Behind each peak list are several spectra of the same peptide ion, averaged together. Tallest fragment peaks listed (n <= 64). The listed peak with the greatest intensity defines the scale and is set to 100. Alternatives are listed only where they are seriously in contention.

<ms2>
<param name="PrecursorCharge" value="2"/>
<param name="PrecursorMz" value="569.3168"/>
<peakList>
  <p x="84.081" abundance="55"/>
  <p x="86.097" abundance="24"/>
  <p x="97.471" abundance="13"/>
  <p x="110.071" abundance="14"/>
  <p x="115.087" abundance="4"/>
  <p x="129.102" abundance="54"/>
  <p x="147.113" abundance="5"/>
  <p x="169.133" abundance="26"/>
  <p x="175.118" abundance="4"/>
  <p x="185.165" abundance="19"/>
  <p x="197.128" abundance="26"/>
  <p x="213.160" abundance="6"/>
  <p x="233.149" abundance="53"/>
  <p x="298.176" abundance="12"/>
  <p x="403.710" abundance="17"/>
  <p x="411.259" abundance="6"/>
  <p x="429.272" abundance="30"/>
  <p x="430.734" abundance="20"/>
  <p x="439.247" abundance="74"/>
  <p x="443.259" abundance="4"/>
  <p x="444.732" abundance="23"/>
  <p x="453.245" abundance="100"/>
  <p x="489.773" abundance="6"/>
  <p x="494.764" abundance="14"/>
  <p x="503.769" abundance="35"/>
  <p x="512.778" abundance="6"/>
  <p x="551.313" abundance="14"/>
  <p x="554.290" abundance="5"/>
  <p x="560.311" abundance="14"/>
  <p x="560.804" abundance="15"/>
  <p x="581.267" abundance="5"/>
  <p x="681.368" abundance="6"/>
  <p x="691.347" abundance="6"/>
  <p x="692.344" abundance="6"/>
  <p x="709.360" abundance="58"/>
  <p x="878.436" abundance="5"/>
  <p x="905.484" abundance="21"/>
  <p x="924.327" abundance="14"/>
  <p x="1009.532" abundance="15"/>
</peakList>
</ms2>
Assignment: KGEKEHPVTL (99%)
Modified residues: none; Elemental formula: C50H84N14O16; Cleavages seen: 6 of 9; Protein match: NAD-dependent dihydropyrimidine dehydrogenase subunit PreA (preA, P25889); Organism: Escherichia coli; Order not shown by the fragments: G2-K4, E5-H6
Peak annotations: 84.081 -> imm K-NH3, 86.097 -> imm L/I, 110.071 -> imm H, 169.133 -> int PV-CO, 197.128 -> int PV, 233.149 -> y2, 298.176 -> int PVT, 403.710 -> b7 2+, 411.259 -> y4-H2O, 429.272 -> y4, 443.259 -> b4, 444.732 -> b8-NH3 2+, 453.245 -> b8 2+, 494.764 -> b9-H2O 2+, 503.769 -> b9 2+, 554.290 -> b5-H2O, 560.311 -> precursor-H2O 2+, 560.804 -> precursor-NH3 2+, 681.368 -> a6, 691.347 -> b6-H2O, 692.344 -> b6-NH3, 709.360 -> b6, 905.484 -> b8, 1009.532 -> y9

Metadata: The sample was prepared from Escherichia coli. Fragmentation technique: HCD.